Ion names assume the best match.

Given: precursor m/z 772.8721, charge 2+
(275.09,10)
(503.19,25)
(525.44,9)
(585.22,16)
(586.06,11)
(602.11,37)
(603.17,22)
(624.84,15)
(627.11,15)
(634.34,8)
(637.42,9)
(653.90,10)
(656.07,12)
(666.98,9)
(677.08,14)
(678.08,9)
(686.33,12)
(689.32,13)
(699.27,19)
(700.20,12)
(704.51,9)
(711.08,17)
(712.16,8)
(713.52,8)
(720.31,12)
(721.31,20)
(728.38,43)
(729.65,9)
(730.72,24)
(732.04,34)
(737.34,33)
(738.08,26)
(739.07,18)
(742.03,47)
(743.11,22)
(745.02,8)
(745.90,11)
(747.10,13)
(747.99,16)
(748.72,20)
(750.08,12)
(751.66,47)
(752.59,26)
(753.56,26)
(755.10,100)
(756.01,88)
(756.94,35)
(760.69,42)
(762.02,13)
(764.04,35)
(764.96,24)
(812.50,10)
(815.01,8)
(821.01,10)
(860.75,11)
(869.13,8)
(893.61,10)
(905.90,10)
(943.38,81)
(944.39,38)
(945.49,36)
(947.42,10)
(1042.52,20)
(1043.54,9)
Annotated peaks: none
Likeliest peptide: no peptide assigned

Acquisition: The digestion used trypsin. Spectra were acquired by CID fragmentation. Fragment m/z values are accurate only to about 0.5.